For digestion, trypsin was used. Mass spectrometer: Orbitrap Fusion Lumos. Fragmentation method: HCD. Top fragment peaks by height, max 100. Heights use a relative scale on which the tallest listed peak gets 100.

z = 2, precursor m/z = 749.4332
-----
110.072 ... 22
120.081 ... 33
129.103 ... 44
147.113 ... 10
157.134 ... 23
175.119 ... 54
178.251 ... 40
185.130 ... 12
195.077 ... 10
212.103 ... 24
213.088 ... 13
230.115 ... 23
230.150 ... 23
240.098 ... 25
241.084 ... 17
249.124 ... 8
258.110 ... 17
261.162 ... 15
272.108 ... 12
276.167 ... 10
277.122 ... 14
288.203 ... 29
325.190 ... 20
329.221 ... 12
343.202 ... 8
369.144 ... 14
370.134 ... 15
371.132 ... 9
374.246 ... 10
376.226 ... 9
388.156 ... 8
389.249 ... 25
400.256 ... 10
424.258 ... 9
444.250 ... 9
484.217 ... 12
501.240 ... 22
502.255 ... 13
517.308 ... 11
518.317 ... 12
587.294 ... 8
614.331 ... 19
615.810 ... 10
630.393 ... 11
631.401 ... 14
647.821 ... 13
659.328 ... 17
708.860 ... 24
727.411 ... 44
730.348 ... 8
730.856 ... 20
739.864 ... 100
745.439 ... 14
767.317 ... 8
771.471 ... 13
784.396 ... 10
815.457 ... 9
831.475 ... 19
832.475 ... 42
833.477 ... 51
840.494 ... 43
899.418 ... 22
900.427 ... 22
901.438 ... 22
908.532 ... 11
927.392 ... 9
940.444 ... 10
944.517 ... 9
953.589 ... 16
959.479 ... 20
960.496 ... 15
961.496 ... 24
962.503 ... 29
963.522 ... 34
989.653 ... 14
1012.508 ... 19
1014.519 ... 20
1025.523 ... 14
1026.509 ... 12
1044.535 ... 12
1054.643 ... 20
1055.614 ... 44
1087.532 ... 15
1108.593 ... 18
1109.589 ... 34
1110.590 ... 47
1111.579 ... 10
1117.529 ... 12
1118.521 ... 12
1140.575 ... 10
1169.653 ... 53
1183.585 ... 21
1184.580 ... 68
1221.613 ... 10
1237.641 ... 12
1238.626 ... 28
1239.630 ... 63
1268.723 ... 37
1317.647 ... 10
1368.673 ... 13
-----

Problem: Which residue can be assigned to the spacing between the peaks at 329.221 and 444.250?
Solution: The gap amounts to 115.029; the matching residue is aspartate (D) at residue mass 115.027.

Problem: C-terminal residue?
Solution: R = arginine.

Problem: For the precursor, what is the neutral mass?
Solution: In daltons, 1496.852, from (m/z − 1.00728) × 2.

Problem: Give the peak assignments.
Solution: 175.119 (y1) | 501.240 (y4) | 614.331 (y5) | 727.411 (y6) | 840.494 (y7) | 953.589 (y8) | 1054.643 (y9) | 1169.653 (y10) | 1268.723 (y11) | 230.150 (b2) | 329.221 (b3) | 444.250 (b4) | 771.471 (b7) | 484.217 (y4-NH3)

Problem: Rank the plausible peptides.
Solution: TKVDTLIIIPNDR, 0.99

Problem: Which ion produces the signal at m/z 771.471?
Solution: m/z 771.471 is labelled b7, which refers to the first 7 residues (TKVDTLI), charge 1+.

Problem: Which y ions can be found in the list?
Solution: y1, y4, y5, y6, y7, y8, y9, y10 and y11.

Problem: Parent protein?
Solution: Cell division protein FtsZ (ftsZ, Q2RK72), residues 157 to 169 (other genes whose proteins hold it: 1).